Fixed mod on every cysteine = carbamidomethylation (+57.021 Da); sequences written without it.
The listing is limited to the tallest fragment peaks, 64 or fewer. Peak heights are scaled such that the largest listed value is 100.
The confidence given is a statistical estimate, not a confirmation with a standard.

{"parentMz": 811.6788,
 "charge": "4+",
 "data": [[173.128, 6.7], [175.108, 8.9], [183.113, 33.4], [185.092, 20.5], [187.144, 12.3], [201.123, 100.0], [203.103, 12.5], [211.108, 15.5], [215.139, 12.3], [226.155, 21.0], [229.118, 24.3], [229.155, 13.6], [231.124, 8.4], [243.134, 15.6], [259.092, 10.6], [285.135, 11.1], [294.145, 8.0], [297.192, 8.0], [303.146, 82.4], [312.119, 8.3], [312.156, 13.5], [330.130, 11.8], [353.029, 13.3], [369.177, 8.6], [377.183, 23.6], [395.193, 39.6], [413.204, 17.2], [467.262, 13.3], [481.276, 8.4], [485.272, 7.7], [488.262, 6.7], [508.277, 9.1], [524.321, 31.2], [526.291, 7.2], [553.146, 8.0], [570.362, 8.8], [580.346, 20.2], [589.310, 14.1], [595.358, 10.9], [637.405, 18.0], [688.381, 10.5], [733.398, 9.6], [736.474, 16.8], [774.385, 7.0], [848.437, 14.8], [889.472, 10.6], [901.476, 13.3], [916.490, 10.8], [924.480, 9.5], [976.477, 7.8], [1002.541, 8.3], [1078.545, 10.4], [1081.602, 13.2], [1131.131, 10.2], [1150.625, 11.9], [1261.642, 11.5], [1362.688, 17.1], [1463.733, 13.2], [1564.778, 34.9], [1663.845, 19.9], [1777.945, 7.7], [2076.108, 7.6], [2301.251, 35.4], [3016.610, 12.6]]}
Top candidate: EVTTLEEAAPKANIIVTTTGCKDIVTGKHF
Match probability: 90%
Precursor mass error: +0.1 ppm
Backbone bonds with an ion: 13 of 29
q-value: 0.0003
Observed mass: 3242.686 Da
Stretches of unproven order: E1-V2, T3-A9, P10-A12, N13-I15, G20-K22, D23-I24, G27-K28, H29-F30
Peaks accounted for:
201.12,a2
303.15,y2
1564.78,y14
524.32,internal PKANI
229.12,b2
226.16,internal PK
185.09,internal TT-H2O
1663.85,y15
637.41,internal PKANII
413.20,b4-H2O
1362.69,y12
243.13,internal LE
211.11,b2-H2O
589.31,y5
312.16,b3-H2O
1463.73,y13
203.10,internal TT
215.14,internal TL
187.14,internal TL-CO
1150.63,y21^2+
330.13,internal EEA
1261.64,y11
285.14,y2-H2O
916.49,y8
259.09,internal EE
688.38,y6
175.11,internal TT-CO
369.18,internal EAAP
312.12,internal EEA-H2O
1002.54,y18^2+
297.19,internal APK
526.29,b5-H2O
774.39,y14-NH3^2+
488.26,y4

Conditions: Sample source (organism): Caenorhabditis elegans. Recorded for this sample: strain: syp-4::ha(ie29); gfp::cosa-1(meIs8); genotype: HA-tagged SYP-4, GFP-tagged COSA-1; material: meiotic nuclei from germline; time: young adult (48 hours after L1); medium: peptone-enriched nematode growth medium with E. coli OP50; treatment: bait: anti-HA antibody (SYP-4::HA); extract: anti-HA immunoprecipitation, in-gel digestion. Cleavage enzyme: chymotrypsin.